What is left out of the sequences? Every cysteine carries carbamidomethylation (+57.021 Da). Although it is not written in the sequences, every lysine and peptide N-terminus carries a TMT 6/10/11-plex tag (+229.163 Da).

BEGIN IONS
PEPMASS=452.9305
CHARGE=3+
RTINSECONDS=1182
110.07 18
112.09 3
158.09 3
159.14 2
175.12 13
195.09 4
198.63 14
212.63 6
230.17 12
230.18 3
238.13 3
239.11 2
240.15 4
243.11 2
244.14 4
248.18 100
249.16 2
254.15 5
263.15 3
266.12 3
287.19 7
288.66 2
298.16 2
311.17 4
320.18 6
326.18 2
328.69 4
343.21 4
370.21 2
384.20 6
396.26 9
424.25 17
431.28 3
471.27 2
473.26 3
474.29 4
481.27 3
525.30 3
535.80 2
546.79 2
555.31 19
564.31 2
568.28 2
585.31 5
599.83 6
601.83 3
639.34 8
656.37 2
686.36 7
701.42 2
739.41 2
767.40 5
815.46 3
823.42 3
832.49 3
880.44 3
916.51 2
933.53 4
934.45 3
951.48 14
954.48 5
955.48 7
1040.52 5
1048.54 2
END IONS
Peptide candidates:
1. GHTGRDQK (likely)
Measured neutral mass: 1355.770 Da
Interpreted peaks:
832.49	y5
933.53	y6
535.80	y7²⁺
287.19	b1
424.25	b2
212.63	b2²⁺
525.30	b3
263.15	b3²⁺
815.46	y5-NH3
916.51	y6-NH3
254.15	b3-H2O²⁺
564.31	b4-H2O
396.26	a2
110.07	immonium H
112.09	immonium R-NH3
230.17	tag ion

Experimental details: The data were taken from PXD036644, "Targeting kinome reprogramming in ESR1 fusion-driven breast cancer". Species listed for the study: Homo sapiens and Mus musculus. Sample details: material: patient-derived xenograft tumor; clinical group: ER-positive breast cancer; fraction: 05. The proteins were cleaved with trypsin. Spectra from LTQ Orbitrap, fragmentation method HCD.